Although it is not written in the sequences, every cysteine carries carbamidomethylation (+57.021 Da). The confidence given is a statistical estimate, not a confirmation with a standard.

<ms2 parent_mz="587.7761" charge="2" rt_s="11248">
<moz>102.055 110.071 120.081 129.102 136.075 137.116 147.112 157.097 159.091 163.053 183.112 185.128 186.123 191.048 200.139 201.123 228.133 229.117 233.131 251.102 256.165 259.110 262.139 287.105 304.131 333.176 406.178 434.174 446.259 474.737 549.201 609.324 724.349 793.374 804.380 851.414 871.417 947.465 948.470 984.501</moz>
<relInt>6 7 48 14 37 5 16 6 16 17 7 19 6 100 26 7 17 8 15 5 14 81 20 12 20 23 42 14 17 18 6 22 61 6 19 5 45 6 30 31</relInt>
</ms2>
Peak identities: 147.112 -> y_1 +K, 262.139 -> y_2 +D, 333.176 -> y_3 +A, 446.259 -> y_4 +L, 609.324 -> y_5 +Y, 724.349 -> y_6 +D, 871.417 -> y_7 +F, 984.501 -> y_8 +L, 191.048 -> b_1 +[+43.0058]-M[+15.9949], 304.131 -> b_2 +L, 129.102 -> y_1-H2O, 163.053 -> a_1, 185.128 -> internal LA, 120.081 -> imm(F), 136.075 -> imm(Y)
Possible sequences:
1) [+43.0058]-M[+15.9949]LFDYLADK (confidence 0.99)
Mods: carbamylation on the N-terminus and oxidation on M1
Elemental formula: C53H79N11O17S
Calculated monoisotopic mass: 1173.5376 Da
Protein match: Eukaryotic translation initiation factor 3 subunit E (EIF3E, P60228)
Residues: 112-120
Taxon: Homo sapiens

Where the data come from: The analysed material came from Homo sapiens. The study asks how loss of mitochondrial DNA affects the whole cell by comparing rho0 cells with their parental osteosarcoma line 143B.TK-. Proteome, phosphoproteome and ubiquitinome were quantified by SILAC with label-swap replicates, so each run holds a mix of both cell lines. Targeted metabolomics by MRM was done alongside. Sample details: material: cells; strain: 143B.TK- and its rho0 derivative (mixed); method: SILAC labelling, Q Exactive; silac mix: rho0 cells versus parental 143B.TK- cells; fraction: pH 6. The sample was digested using trypsin. Fragmentation: HCD.